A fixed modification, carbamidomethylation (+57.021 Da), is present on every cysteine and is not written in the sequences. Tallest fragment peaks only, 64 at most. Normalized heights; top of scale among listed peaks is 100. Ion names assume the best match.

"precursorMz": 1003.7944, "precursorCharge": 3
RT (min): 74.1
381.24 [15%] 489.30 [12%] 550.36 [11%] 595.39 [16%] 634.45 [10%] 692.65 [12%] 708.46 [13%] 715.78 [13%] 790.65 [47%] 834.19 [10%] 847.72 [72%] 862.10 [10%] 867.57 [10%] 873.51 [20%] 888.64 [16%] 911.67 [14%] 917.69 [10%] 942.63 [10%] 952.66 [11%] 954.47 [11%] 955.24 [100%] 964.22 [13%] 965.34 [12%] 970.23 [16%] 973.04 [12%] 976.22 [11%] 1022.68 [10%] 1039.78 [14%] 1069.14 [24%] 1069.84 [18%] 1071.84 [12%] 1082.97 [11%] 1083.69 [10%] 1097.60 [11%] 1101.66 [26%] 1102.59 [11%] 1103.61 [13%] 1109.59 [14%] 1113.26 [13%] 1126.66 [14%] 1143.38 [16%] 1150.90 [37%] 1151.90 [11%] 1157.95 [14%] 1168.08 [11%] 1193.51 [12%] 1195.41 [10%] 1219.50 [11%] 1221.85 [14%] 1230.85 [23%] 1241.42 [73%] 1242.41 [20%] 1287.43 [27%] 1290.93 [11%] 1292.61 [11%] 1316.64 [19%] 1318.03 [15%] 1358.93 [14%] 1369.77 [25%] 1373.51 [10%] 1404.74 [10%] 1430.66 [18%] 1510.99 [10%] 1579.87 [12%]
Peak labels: 381.24 = y3 +SFK | 595.39 = y5 +TL | 708.46 = y6 +I | 952.66 = y8 +DE | 1039.78 = y9 +S | 1126.66 = y10 +S | 1241.42 = y11 +S(+27.99) | 1369.77 = y12 +Q | 1579.87 = y14 +PI | 790.65 = y14^2 | 847.72 = y15^2 +N | 911.67 = y16^2 +Q | 955.24 = y17^2 +S | 1069.14 = y19^2 +DL | 1150.90 = y20^2 +Y | 1230.85 = y21^2 +C | 1287.43 = y22^2 +L | 550.36 = b5 | 873.51 = b7 +CY | 1101.66 = b9 +DL | 1316.64 = b11 +SQ | 1430.66 = b12 +N | 942.63 = b16^2 | 1358.93 = b24^2 | 1022.68 = y9-17 | 1109.59 = y10-17 | 1102.59 = b9 isotope | 1242.41 = y11 isotope
Proposed sequence: GSEYLCYDLSQNPIQS(+27.99)SSDEITLSFK, probability 90%
Modified residues: formylation on S16
Formula: C130H197N31O49S
Error: +0.6 ppm
Order not shown by the fragments: G1-Y4, D8-L9, P13-I14, D19-E20, T22-L23, F25-K26

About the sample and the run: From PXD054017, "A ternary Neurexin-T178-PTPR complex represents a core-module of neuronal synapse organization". Species listed for the study: Mus musculus and Rattus norvegicus. Experimental condition: material: brain membrane fraction; treatment: affinity purification with anti-NRX1-3; method: Orbitrap Elite, CID top10. For digestion, trypsin was used. Peptides were fragmented with CID. Fragments were measured at unit resolution, so match them within 0.5 m/z.